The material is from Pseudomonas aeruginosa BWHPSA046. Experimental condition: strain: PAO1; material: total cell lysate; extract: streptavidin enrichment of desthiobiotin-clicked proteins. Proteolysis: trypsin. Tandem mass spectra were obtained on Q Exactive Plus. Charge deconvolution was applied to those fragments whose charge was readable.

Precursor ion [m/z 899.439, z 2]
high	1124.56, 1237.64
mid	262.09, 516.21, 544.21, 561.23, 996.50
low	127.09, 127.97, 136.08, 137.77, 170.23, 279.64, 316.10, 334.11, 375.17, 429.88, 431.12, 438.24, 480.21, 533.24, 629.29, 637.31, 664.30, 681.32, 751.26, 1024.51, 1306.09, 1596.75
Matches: {"GEM(ox)NLIGATTLNEYQK": "90%"}
Mods: oxidation on M3 | Formula: C76H124N20O28S | Share of listed intensity explained: 73% | Cleavages seen: 5 of 15 | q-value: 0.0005 | Neutral mass: 1796.863 Da
Peaks accounted for: {"imm. Y": 136.08, "int M(ox)N": 262.09, "b3-H2O": 316.10, "b3": 334.11, "int M(ox)NL": 375.17, "b4-NH3": 431.12, "a5": 533.24, "b5-NH3": 544.21, "b5": 561.23, "y5": 681.32, "y8": 996.50, "y10": 1124.56, "y11": 1237.64}